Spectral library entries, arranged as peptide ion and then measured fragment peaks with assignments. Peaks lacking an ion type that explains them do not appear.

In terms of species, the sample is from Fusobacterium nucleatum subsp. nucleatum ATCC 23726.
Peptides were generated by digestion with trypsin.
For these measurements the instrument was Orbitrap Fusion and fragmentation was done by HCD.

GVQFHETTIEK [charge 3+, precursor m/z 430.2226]
ion 120.081: 74 immonium F | ion 129.102: 999 a2 | ion 130.066: 23 y2-NH3²⁺ | ion 130.086: 151 y1-NH3 | ion 147.112: 208 y1 | ion 157.097: 95 b2
ion 257.137: 24 int. FH-CO | ion 258.144: 172 y2-H2O | ion 267.110: 59 int. HE | ion 276.156: 94 y2 | ion 285.136: 70 int. FH | ion 389.239: 34 y3
ion 469.202: 27 int. HETT | ion 490.283: 25 y4 | ion 502.761: 22 y8²⁺ | ion 557.785: 26 y9-H2O²⁺ | ion 558.279: 47 y9-NH3²⁺ | ion 591.341: 55 y5
ion 702.378: 22 y6-H2O | ion 720.375: 84 y6 | ion 839.420: 21 y7-H2O | ion 857.438: 50 y7
Match probability: 99%

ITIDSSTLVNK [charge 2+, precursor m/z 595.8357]
ion 129.102: 163 y1-H2O | ion 130.086: 34 y1-NH3 | ion 147.113: 88 y1 | ion 187.144: 999 a2 | ion 197.129: 234 b2-H2O | ion 201.124: 57 int. ID-CO
ion 215.139: 577 b2 | ion 229.119: 80 int. ID | ion 244.130: 65 y2-NH3 | ion 261.157: 342 y2 | ion 310.212: 69 b3-H2O | ion 330.168: 58 int. TID
ion 343.194: 33 y3-NH3 | ion 360.225: 202 y3 | ion 389.201: 51 int. SSTL | ion 473.312: 103 y4 | ion 574.361: 80 y5 | ion 617.317: 60 b6
ion 661.391: 106 y6 | ion 700.344: 55 b7-H2O | ion 748.422: 343 y7 | ion 845.436: 47 y8-H2O | ion 863.448: 641 y8 | ion 958.521: 26 y9-H2O
ion 959.512: 37 y9-NH3 | ion 976.533: 455 y9 | ion 1060.559: 37 y10-NH3 | ion 1077.577: 235 y10
Match probability: 99%